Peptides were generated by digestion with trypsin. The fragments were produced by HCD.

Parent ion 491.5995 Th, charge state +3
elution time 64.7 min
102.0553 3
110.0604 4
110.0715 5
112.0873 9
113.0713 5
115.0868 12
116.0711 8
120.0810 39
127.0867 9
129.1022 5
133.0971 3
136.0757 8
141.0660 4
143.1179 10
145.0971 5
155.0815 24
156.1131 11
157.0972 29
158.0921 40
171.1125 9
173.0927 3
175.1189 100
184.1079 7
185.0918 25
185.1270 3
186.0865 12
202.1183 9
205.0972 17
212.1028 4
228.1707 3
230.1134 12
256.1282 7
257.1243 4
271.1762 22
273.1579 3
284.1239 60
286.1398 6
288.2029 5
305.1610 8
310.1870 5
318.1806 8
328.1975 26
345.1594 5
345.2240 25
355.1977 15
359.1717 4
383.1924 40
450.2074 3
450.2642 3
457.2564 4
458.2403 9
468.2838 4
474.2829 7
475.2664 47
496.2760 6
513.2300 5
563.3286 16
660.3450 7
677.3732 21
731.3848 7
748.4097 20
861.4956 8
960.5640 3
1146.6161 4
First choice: [+57.0215]-ATPGEVLANAFGLR, 70%
Labelled peaks: y1 (175.1189) | y2 (288.2029) | y3 (345.2240) | y5 (563.3286) | y6 (677.3732) | y7 (748.4097) | y8 (861.4956) | y9 (960.5640) | y11 (1146.6161) | b2 (230.1134) | b5 (513.2300) | y1-NH3 (158.0921) | y2-NH3 (271.1762) | y3-NH3 (328.1975) | y4-H2O (474.2829) | y4-NH3 (475.2664) | y6-NH3 (660.3450) | y7-NH3 (731.3848) | b2-H2O (212.1028) | a2 (202.1183) | int(PG-CO) (127.0867) | int(GL-CO) (143.1179) | int(PG) (155.0815) | int(GL) (171.1125) | int(LA) (185.1270) | int(AN) (186.0865) | int(FG) (205.0972) | int(TPG) (256.1282) | int(ANA) (257.1243) | int(PGE) (284.1239) | int(GEV) (286.1398) | int(FGL) (318.1806) | int(PGEV) (383.1924) | int(PGEVL) (496.2760) | E immonium (102.0553) | R-NH3 immonium (112.0873) | F immonium (120.0810)